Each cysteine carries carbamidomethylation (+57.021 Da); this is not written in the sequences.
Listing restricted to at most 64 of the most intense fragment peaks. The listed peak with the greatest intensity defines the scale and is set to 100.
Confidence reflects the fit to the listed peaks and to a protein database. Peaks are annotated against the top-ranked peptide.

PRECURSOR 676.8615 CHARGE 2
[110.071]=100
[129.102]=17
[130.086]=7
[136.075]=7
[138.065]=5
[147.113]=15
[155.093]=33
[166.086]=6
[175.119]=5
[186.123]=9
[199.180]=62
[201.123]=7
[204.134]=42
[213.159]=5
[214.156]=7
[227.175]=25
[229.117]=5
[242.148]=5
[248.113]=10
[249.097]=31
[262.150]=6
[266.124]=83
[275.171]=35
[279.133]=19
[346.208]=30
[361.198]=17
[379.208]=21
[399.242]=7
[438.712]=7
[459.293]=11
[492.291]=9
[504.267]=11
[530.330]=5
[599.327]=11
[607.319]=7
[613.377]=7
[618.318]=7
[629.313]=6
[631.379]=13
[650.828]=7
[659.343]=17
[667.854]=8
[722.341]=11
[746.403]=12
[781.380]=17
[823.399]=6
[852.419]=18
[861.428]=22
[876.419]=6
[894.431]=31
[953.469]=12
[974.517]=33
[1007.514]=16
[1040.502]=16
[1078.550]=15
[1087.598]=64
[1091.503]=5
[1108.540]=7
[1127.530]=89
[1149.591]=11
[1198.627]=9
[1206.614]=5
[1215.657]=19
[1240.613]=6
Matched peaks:
y1 +K	147.113
y2 +G	204.134
y3 +A	275.171
y4 +A	346.208
y5 +L	459.293
y6 +A	530.330
y7 +T	631.379
y8 +D	746.403
y9 +D	861.428
y10 +L	974.517
y11 +L	1087.598
y12 +Q	1215.657
b2 +HQ	266.124
b3 +L	379.208
b4 +L	492.291
b5 +D	607.319
b6 +D	722.341
b7 +T	823.399
b8 +A	894.431
b9 +L	1007.514
b10 +A	1078.550
b11 +A	1149.591
b12 +G	1206.614
y1-18	129.102
y1-17	130.086
y2-18	186.123
y12-17	1198.627
y12-18^2	599.327
b2-18	248.113
b2-17	249.097
b3-18	361.198
b8-18	876.419
b8-18^2	438.712
prec-18^2	667.854
LD-28 internal	201.123
QL-28 internal	214.156
LD internal	229.117
QL internal	242.148
imm H	110.071
Peptide: HQLLDDTALAAGK - secure
Monoisotopic mass: 1351.7096 Da
Mass error: -0.8 ppm
Explained intensity: 66%
Backbone bonds with an ion: 12 of 12
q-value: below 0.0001
Observed mass: 1351.708 Da
Stretches of unproven order: none
Another precursor seems to contribute: IISSTAYNLESR/2 at m/z 677.36, with y1 175.119, b2 227.175, y2 262.150, y5 618.318, y6 781.380, y7 852.419, y8 953.469, y9 1040.502, y10 1127.530, y11 1240.613

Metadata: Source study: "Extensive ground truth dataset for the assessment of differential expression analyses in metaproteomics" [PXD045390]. Digestion of the proteins employed trypsin. Precursors were fragmented using HCD; instrument: Orbitrap Exploris 480.